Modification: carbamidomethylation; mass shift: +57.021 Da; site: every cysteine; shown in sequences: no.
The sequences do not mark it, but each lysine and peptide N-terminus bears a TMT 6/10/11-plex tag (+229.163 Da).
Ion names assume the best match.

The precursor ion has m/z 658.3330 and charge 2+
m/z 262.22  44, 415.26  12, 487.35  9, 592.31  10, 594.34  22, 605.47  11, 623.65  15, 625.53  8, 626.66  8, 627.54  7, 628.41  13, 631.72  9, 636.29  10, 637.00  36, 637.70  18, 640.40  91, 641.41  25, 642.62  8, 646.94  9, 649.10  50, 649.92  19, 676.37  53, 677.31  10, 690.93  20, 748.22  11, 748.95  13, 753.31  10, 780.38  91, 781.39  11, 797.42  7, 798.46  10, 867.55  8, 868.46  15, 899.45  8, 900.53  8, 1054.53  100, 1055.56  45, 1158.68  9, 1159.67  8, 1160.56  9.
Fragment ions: 262.22 = y_2 +SR; 676.37 = y_5 +LWD; 640.40 = b_4; 753.31 = b_5 +L; 1054.53 = b_7 +WD; 649.10 = precursor-18^2; 641.41 = b_4 M+1; 677.31 = y_5 M+1; 1055.56 = b_7 M+1
Best match: GTHDLWDSR, probability 0.85 or anything else, probability 0.15
Mods: only the fixed ones | Theoretical neutral mass: 1314.6520 Da | Error: -0.4 ppm | Bond coverage: 3 of 8 | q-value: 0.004 | From protein: 1,4-alpha-glucan-branching enzyme (GBE1, Q04446) | Position in protein: 317-325 | Protein's organism: Homo sapiens | Measured neutral mass: 1314.651 Da | Order not shown by the fragments: G1-D4, W6-D7, S8-R9

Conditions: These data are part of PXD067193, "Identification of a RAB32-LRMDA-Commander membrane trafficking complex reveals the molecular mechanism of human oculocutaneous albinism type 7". The biological material was derived from Homo sapiens. Conditions of this sample: material: GFP-trap pulldown from cultured cells; treatment: GFP-trap pull-down; method: TMT 10plex, high-pH fractionated, SPS-MS3, Proteome Discoverer result file. The protease used was trypsin. These are CID spectra. MS2 resolution: low (0.5 m/z tolerance).